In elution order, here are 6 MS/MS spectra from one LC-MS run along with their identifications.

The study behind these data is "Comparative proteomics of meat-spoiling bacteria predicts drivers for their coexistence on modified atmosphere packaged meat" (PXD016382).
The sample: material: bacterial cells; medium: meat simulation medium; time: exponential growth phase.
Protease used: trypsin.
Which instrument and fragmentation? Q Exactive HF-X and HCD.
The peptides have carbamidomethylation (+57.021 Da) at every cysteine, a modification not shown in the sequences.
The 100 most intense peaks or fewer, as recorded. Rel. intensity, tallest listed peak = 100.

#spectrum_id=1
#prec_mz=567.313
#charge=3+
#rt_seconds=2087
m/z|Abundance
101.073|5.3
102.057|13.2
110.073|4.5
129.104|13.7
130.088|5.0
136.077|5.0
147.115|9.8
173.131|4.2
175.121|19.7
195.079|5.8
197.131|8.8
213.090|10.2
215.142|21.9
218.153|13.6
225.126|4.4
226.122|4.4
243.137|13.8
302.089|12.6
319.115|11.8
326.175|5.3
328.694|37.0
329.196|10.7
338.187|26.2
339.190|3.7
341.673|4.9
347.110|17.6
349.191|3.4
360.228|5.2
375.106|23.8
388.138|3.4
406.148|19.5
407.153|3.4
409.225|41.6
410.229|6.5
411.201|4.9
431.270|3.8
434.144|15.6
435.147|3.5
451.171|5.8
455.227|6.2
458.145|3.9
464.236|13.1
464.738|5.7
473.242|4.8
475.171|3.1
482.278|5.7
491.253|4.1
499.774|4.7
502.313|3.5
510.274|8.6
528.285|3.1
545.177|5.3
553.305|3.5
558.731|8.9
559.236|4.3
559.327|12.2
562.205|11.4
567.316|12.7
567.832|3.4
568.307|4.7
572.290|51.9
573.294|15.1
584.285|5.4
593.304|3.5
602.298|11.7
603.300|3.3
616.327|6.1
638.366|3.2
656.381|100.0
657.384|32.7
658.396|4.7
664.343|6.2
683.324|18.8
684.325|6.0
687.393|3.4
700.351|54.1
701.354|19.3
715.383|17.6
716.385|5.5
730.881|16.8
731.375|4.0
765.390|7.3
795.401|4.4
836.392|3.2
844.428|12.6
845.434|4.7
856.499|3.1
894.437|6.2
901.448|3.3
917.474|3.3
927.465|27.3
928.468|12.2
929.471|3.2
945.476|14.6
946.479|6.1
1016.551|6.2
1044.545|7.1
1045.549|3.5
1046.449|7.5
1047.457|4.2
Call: ERGTGTLETVPGAAGGVK, very high, 99%
Fragment ions: 102.06 -> a1; 129.10 -> y1-H2O; 130.09 -> y1-NH3; 147.12 -> y1; 226.12 -> internal PGA; 328.69 -> y8²⁺; 329.20 -> y8²⁺ M+1; 349.19 -> b7-H2O²⁺; 360.23 -> y4; 411.20 -> internal PGAAGG; 431.27 -> y5; 464.24 -> b9-H2O²⁺; 464.74 -> b9-H2O²⁺ M+1; 473.24 -> b9²⁺; 559.33 -> y7; 584.29 -> b6-H2O; 602.30 -> b6; 603.30 -> b6 M+1; 656.38 -> y8; 657.38 -> y8 M+1; 715.38 -> b7; 716.39 -> b7 M+1; 844.43 -> b8; 845.43 -> b8 M+1; 856.50 -> y10; 927.47 -> b9-H2O; 928.47 -> b9-H2O M+1; 929.47 -> b9-H2O M+2; 945.48 -> b9; 946.48 -> b9 M+1; 1016.55 -> a10; 1044.55 -> b10; 1045.55 -> b10 M+1

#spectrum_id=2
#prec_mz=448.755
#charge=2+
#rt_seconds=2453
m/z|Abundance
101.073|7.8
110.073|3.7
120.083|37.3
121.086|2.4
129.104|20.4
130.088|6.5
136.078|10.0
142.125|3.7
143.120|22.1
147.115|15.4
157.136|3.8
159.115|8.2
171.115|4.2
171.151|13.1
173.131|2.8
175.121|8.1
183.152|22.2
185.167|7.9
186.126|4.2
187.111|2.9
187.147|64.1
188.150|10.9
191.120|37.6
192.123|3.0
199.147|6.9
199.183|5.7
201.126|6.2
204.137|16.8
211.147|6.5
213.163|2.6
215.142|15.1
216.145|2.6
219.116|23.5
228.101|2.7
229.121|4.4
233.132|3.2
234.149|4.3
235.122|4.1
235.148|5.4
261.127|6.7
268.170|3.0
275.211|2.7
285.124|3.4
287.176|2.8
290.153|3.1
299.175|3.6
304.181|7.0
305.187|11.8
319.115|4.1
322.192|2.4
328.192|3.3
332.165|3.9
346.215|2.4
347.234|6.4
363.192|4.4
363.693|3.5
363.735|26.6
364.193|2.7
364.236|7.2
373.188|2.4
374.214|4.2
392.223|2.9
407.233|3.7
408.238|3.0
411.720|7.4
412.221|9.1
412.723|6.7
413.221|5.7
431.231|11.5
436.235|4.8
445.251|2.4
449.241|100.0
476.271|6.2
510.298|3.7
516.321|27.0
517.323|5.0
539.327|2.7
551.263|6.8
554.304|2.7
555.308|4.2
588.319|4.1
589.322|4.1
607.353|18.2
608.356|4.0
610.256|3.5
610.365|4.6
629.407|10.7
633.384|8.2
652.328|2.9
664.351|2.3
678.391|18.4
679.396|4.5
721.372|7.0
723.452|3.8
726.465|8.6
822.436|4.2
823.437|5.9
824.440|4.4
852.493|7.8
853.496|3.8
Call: AFAPYLSK, very high, 99%
Fragment ions: 120.08 -> immonium F; 121.09 -> immonium F M+1; 129.10 -> y1-H2O; 130.09 -> y1-NH3; 136.08 -> immonium Y; 147.12 -> y1; 191.12 -> a2; 192.12 -> a2 M+1; 219.12 -> b2; 234.15 -> y2; 290.15 -> b3; 304.18 -> y5²⁺; 332.17 -> internal APY; 347.23 -> y3; 364.19 -> internal YLS; 374.21 -> internal PYL; 445.25 -> internal APYL; 510.30 -> y4; 607.35 -> y5; 608.36 -> y5 M+1; 678.39 -> y6; 679.40 -> y6 M+1
Apparently also in the isolation window: GIPIGIQAK/2 at m/z 448.79, with 171.12 -> b2; 268.17 -> b3; 346.22 -> y3; 516.32 -> y5; 629.41 -> y6; 726.47 -> y7

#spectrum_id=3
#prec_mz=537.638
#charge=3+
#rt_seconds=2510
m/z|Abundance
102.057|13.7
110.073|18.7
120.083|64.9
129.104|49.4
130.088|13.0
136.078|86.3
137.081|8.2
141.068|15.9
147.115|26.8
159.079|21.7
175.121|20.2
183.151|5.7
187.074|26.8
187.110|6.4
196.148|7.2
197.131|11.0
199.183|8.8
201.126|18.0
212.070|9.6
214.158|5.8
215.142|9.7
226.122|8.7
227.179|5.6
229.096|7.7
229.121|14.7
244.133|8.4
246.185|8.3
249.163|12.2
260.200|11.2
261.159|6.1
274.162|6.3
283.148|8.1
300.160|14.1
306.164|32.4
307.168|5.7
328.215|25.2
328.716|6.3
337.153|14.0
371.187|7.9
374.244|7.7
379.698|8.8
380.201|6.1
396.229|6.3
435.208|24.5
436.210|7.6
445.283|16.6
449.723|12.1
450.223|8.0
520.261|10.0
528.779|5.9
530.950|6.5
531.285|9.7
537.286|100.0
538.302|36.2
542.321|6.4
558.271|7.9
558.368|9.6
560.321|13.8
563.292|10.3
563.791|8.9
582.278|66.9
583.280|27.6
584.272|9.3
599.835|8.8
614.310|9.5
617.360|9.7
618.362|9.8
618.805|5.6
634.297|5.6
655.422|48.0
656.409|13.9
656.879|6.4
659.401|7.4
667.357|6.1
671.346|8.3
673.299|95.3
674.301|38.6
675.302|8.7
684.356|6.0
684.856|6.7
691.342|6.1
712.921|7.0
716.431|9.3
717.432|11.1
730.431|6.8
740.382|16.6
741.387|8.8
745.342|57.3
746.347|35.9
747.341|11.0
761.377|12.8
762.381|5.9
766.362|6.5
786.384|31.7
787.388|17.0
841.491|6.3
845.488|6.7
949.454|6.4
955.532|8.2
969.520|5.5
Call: GEILDKNGEPLANLK, very high, 99%
Fragment ions: 102.06 -> immonium E; 129.10 -> y1-H2O; 130.09 -> y1-NH3; 147.12 -> y1; 159.08 -> a2; 187.07 -> b2; 260.20 -> y2; 300.16 -> b3; 328.22 -> y6²⁺; 328.72 -> y6²⁺ M+1; 374.24 -> y3; 445.28 -> y4; 542.32 -> y10²⁺; 558.37 -> y5; 599.84 -> y11²⁺; 655.42 -> y6; 667.36 -> b13-H2O²⁺; 712.92 -> y13²⁺; 841.49 -> y8; 955.53 -> y9

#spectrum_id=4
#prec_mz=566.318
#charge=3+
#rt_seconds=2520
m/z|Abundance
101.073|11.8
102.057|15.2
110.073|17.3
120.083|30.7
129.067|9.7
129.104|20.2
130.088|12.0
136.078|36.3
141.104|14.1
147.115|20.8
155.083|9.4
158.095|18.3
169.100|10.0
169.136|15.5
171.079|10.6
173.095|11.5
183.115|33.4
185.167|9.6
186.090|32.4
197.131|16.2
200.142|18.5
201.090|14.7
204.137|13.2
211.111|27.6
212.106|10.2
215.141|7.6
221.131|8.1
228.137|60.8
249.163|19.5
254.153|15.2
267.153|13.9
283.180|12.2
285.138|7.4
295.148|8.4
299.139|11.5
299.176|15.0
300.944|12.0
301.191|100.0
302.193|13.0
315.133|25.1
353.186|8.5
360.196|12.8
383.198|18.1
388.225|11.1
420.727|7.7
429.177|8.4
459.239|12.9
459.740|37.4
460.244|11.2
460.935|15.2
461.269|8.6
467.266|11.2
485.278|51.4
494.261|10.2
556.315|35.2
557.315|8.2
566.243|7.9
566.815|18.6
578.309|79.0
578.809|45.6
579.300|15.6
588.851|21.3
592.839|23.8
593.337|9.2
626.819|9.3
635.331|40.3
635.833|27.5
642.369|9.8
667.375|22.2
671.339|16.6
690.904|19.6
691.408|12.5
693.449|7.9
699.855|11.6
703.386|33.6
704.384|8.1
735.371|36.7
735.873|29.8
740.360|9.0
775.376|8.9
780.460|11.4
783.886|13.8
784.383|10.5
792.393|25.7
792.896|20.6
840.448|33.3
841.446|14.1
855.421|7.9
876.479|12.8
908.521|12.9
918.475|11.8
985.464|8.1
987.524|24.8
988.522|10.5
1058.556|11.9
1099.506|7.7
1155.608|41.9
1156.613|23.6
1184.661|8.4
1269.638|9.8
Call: GASTPVYIQIHNQIR, high, 90%
Fragment ions: 101.07 -> a2; 110.07 -> immonium H; 129.07 -> b2; 136.08 -> immonium Y; 158.10 -> y1-NH3; 299.14 -> b4-H2O; 592.84 -> y9²⁺; 593.34 -> y9²⁺ M+1; 642.37 -> y10²⁺; 667.38 -> y5; 690.90 -> y11²⁺; 691.41 -> y11²⁺ M+1; 780.46 -> y6; 908.52 -> y7; 1184.66 -> y9
Apparently also in the isolation window: INAENPAFHFAPSPGK/3 at m/z 566.29, with 147.12 -> y1; 204.14 -> y2; 228.14 -> b2; 299.18 -> b3; 301.19 -> y3; 388.23 -> y4; 485.28 -> y5; 556.32 -> y6; 703.39 -> y7; 840.45 -> y8; 987.52 -> y9; 1058.56 -> y10; 1155.61 -> y11

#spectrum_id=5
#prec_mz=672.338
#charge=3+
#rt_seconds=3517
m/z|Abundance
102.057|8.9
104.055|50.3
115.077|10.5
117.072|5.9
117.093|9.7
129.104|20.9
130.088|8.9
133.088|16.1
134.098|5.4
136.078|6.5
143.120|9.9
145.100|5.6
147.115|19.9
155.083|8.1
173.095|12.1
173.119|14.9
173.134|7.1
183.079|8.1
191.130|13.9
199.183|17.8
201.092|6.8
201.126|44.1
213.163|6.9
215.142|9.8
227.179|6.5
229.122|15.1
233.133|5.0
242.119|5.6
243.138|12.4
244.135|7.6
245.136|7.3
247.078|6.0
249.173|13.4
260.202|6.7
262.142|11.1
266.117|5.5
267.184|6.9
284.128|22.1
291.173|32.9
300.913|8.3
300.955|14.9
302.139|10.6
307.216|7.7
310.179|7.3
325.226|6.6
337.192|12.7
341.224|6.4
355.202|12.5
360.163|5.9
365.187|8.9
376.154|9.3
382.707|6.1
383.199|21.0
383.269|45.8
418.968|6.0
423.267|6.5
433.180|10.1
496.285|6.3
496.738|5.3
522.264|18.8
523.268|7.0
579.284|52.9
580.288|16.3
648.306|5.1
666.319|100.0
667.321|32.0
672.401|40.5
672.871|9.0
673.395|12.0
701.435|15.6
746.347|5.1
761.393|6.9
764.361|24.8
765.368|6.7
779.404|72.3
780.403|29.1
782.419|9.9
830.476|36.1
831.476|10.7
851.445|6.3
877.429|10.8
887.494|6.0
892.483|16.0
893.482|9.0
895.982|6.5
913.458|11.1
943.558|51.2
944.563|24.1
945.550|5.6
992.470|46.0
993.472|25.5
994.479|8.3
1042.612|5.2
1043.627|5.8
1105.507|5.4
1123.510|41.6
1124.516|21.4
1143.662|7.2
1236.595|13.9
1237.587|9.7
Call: DLDKYELDMLLSGPYDK, very high, 99%
Fragment ions: 102.06 -> immonium E; 104.06 -> immonium M; 129.10 -> y1-H2O; 130.09 -> y1-NH3; 136.08 -> immonium Y; 147.12 -> y1; 155.08 -> internal GP; 199.18 -> internal LL-CO; 201.13 -> a2; 215.14 -> internal EL-CO; 227.18 -> internal LL; 229.12 -> b2; 242.12 -> internal SGP; 243.14 -> internal EL; 244.14 -> y2-H2O; 245.14 -> internal ML; 247.08 -> internal DM; 262.14 -> y2; 355.20 -> internal LSGP; 360.16 -> internal LDM; 376.15 -> internal PYD; 433.18 -> internal GPYD; 496.74 -> b8²⁺; 522.26 -> y4; 523.27 -> y4 M+1; 579.28 -> y5; 580.29 -> y5 M+1; 648.31 -> y6-H2O; 666.32 -> y6; 667.32 -> y6 M+1; 746.35 -> b6-H2O; 761.39 -> y7-H2O; 764.36 -> b6; 765.37 -> b6 M+1; 779.40 -> y7; 780.40 -> y7 M+1; 877.43 -> b7; 892.48 -> y8; 893.48 -> y8 M+1; 992.47 -> b8; 993.47 -> b8 M+1; 994.48 -> b8 M+2; 1105.51 -> b9-H2O; 1123.51 -> b9; 1124.52 -> b9 M+1; 1236.60 -> b10

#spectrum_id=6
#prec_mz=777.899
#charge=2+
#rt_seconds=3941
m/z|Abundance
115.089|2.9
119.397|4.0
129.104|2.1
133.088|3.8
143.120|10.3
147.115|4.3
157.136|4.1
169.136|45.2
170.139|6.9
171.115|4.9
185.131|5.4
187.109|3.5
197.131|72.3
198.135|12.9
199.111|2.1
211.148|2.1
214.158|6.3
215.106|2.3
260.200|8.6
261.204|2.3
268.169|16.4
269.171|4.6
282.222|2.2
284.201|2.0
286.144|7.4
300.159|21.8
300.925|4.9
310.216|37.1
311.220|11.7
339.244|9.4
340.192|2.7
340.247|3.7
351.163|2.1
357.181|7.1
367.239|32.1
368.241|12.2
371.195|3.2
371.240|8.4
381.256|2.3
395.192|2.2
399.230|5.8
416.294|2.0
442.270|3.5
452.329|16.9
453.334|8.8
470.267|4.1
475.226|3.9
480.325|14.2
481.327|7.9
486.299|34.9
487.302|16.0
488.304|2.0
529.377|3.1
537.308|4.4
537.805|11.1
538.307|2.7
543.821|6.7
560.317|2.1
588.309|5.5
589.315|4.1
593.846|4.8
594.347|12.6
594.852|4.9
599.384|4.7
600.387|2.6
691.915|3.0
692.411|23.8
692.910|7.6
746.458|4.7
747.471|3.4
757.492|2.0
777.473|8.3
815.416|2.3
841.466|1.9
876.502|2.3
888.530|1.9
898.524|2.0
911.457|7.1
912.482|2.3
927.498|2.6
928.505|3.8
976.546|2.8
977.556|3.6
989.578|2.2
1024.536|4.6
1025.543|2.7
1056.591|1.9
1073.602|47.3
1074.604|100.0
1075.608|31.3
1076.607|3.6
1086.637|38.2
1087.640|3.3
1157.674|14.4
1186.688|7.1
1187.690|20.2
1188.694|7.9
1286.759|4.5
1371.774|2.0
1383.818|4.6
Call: GSASDIIFQMMGGLK, high, 90%
Fragment ions: 129.10 -> y1-H2O; 147.12 -> y1; 260.20 -> y2; 261.20 -> y2 M+1; 911.46 -> y8; 1024.54 -> y9; 1025.54 -> y9 M+1
Apparently also in the isolation window: LADVAPTMLDLLGVK/2 at m/z 778.45, with 185.13 -> b2; 300.16 -> b3; 399.23 -> b4; 416.29 -> y4; 470.27 -> b5; 529.38 -> y5; 757.49 -> y7; 888.53 -> y8; 989.58 -> y9; 1086.64 -> y10; 1157.67 -> y11; 1371.77 -> y13